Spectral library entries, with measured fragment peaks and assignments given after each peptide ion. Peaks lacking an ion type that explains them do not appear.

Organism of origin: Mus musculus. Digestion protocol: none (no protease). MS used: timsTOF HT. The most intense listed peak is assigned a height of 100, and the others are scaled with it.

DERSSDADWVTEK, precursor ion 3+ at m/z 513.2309
258.1495	7	y2-H2O
331.6741	11	y5 2+
336.6275	5	b6-H2O 2+
377.2039	72	y3
381.1570	7	b7 2+
389.1883	5	y6 2+
401.1801	4	b3
471.1847	7	b4-NH3
476.2709	100	y4
488.2117	10	b4
507.2230	13	p-H2O 3+
522.7079	7	b9-H2O 2+
531.7065	10	b9 2+
575.2448	14	b5
623.2600	7	b11-NH3 2+
644.3425	5	y5-H2O
647.3131	7	y11 2+
647.8148	10	y11 2+ M+1
662.3526	43	y5
672.2571	7	b6-H2O
690.2720	70	b6
743.2935	6	b7-H2O
761.3068	56	b7
777.3783	34	y6
848.4178	20	y7
876.3364	82	b8
Est. probability: 99%